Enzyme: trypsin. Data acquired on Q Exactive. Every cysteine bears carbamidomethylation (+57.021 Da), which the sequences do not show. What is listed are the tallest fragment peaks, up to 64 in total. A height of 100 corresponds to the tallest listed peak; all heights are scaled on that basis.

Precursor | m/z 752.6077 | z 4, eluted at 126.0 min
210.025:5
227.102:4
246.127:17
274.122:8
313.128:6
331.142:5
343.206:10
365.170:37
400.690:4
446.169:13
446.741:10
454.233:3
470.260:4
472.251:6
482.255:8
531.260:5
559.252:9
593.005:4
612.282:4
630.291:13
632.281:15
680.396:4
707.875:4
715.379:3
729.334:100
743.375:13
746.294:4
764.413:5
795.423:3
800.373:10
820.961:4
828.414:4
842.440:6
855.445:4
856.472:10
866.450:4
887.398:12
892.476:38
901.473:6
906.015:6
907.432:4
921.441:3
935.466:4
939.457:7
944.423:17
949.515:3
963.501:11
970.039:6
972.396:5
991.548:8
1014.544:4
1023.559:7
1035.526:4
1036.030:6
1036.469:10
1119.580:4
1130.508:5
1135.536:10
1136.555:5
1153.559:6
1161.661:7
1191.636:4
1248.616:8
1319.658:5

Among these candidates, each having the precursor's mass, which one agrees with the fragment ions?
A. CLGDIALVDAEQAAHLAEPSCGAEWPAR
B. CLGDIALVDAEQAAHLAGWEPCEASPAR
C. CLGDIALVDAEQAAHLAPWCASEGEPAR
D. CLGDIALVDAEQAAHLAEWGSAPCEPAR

D fits best. Matching b and y ions: 10 for A, 9 for B, 9 for C and 18 for D.

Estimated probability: 0.99
What each peak is:
y6 729.334
y6++ 365.170
a2 246.127
y9 944.423
y5 632.281
b7 743.375
b4 446.169
b6 630.291
y8 887.398
y3 343.206
y7 800.373
b5 559.252
b2 274.122
b18++ 939.457
b3-H2O 313.128
y4 472.251
b8 842.440
a5 531.260
b3 331.142
y10 1130.508
int(EP) 227.102
b6-H2O 612.282
y7++ 400.690
a7 715.379
Probably mixed in: TGTFFATEQLGIVPDLTTFAK (3+, m/z 753.06): y6 680.396, y7 795.423, y8 892.476, y9 991.548, b11 1153.559